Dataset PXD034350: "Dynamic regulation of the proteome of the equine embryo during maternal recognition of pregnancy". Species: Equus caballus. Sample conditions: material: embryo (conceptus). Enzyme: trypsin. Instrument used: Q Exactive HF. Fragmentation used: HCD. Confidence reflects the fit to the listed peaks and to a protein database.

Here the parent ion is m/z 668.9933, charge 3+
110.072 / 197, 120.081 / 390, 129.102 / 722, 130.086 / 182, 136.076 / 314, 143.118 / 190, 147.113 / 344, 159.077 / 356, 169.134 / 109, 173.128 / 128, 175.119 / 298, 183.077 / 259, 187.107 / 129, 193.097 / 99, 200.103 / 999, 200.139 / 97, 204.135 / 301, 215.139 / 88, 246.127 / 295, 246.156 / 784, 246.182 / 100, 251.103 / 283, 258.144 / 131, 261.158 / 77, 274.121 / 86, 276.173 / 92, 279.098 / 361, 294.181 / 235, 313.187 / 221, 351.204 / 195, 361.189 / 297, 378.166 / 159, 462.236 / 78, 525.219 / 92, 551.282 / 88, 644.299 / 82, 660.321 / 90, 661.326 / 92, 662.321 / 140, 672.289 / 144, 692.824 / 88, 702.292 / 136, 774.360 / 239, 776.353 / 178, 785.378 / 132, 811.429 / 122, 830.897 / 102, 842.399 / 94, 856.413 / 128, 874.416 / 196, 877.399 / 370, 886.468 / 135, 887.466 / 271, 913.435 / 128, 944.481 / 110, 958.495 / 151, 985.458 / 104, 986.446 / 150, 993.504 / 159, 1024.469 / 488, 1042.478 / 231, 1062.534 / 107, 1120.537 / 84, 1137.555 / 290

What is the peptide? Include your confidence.
TGVSLYDTSHGFHEEVVK
Chance of being right: 0.99

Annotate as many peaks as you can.
immonium H = 110.07; immonium F = 120.08; y1-H2O = 129.10; y1-NH3 = 130.09; immonium Y = 136.08; y1 = 147.11; b2 = 159.08; y3++ = 173.13; y2 = 246.18; b3 = 258.14; y12++ = 692.82; y13++ = 774.36; y14++ = 830.90; y15++ = 874.42; y7 = 887.47; y8 = 944.48

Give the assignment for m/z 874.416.
The peak at m/z 874.416 comes from y15++, that is, the last 15 residues (SLYDTSHGFHEEVVK), charge 2+.

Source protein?
Ethylmalonyl-CoA decarboxylase (ECHDC1, A0A3Q2ICQ1), residues 76 to 93 (not unique: other genes encoding it, 2).

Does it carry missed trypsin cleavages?
None.

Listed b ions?
b2 and b3.